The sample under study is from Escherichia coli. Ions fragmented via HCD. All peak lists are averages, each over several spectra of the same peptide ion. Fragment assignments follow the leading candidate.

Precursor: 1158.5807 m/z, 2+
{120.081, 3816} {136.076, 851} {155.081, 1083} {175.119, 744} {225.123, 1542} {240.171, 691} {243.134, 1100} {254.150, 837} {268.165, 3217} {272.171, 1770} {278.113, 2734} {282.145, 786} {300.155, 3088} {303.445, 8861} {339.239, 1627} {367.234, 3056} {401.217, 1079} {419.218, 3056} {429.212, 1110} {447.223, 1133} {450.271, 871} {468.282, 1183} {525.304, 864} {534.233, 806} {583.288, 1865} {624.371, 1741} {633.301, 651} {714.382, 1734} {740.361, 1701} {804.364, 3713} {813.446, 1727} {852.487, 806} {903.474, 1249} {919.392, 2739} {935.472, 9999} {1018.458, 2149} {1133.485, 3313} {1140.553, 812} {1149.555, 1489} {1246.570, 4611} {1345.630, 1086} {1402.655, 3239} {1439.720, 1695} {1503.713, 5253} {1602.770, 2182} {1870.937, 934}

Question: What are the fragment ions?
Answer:
m/z 175.12: y1 +R
m/z 272.17: y2 +P
m/z 534.23: y4 +DM(ox)
m/z 633.30: y5 +V
m/z 804.36: y7 +GN
m/z 919.39: y8 +D
m/z 1018.46: y9 +V
m/z 1133.49: y10 +D
m/z 1246.57: y11 +L
m/z 1345.63: y12 +V
m/z 1402.66: y13 +G
m/z 1503.71: y14 +T
m/z 1602.77: y15 +V
m/z 935.47: y18(2+) +PGL
m/z 243.13: b2 +EL
m/z 300.16: b3 +G
m/z 447.22: b4 +F
m/z 714.38: b7 +PGL
m/z 813.45: b8 +V
m/z 740.36: y7-CH4SO
m/z 1439.72: y14-CH4SO
m/z 903.47: y18-CH4SO(2+)
m/z 225.12: b2-H2O
m/z 282.15: b3-H2O
m/z 429.21: b4-H2O
m/z 583.29: b6-H2O
m/z 155.08: int PG
m/z 268.17: int PGL
m/z 367.23: int PGLV
m/z 468.28: int PGLVT
m/z 525.30: int PGLVTG
m/z 120.08: imm(F)

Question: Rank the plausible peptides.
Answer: ELGFPGLVTGVLDVDGNVDM(ox)PR [secure]

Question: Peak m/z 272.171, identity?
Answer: Ion y2 is the peak at m/z 272.171: the last 2 residues (PR), charge 1+.

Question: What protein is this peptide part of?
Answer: PF03932 family protein CutC (cutC, P67826), residues 84 to 105.

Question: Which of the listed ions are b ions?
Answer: b2, b3, b4, b7 and b8.